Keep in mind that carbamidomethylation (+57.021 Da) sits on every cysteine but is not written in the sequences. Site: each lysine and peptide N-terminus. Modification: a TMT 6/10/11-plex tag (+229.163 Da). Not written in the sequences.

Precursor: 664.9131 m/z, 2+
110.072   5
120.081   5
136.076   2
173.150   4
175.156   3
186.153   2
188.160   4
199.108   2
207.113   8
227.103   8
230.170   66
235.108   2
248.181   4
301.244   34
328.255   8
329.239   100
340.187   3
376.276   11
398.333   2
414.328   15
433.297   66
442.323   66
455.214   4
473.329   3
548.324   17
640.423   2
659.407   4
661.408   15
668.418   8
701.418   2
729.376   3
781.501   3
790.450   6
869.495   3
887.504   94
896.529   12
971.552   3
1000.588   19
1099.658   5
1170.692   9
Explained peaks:
329.239  b1
887.504  y6
442.323  b2
230.170  intact tag
433.297  y2
301.244  a1
1000.588  y7
548.324  y3
414.328  a2
661.408  y4
896.529  b6
376.276  y1
668.418  b4
227.103  PE internal
790.450  y5
455.214  PEID internal
340.187  IPE internal
781.501  b5
869.495  y6-H2O
640.423  a4
199.108  PE-CO internal
ID: VIPEIDGK 99%
Calculated mass: 1327.8117 Da
Precursor error: -0.0 ppm
Matched intensity: 88%
Order taken from the database: none

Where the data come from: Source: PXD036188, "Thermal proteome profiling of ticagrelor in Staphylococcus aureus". The sample is from Staphylococcus aureus. Conditions of this sample: tmt mix: ticagrelor doses and temperatures (2D thermal proteome profiling). Proteolysis: trypsin. The peptides were measured on Q Exactive.